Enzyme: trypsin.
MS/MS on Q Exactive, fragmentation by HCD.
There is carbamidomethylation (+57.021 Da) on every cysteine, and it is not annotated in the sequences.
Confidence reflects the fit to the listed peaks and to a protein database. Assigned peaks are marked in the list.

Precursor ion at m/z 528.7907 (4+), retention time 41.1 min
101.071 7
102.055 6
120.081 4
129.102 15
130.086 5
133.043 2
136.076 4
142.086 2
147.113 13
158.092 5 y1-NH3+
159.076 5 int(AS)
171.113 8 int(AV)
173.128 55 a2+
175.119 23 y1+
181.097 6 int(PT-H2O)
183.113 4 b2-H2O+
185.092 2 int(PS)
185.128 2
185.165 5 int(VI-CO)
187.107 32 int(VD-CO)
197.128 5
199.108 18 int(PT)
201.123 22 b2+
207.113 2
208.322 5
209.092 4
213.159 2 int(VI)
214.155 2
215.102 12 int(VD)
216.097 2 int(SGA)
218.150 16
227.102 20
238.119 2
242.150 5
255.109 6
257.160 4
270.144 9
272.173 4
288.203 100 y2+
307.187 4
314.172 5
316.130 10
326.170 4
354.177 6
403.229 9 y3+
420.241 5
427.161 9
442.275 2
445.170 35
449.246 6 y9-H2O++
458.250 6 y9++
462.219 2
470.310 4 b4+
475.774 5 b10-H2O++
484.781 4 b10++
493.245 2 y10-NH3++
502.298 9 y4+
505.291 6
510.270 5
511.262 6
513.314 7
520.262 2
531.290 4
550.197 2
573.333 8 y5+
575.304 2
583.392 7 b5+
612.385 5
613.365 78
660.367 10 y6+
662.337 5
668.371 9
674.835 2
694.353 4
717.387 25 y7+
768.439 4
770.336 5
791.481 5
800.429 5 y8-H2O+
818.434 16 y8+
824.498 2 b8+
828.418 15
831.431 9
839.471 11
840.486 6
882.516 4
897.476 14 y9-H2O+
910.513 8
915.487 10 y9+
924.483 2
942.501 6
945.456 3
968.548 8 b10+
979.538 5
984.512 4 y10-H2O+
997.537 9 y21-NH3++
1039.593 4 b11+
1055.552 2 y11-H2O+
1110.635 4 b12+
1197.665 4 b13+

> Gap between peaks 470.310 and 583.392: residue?
The step is 113.082; leucine or isoleucine (L/I) has residue mass 113.084 and matches it.

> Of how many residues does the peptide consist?
Number of residues: 22.

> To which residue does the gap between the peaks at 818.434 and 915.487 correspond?
The separation is 97.053, consistent with proline (P) at residue mass 97.053.

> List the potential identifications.
TVIRLPSGSGAASPTGSAVDIR, probability 0.99

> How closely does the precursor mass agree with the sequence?
That is an error of +0.1 ppm, since the calculated m/z is 528.7906.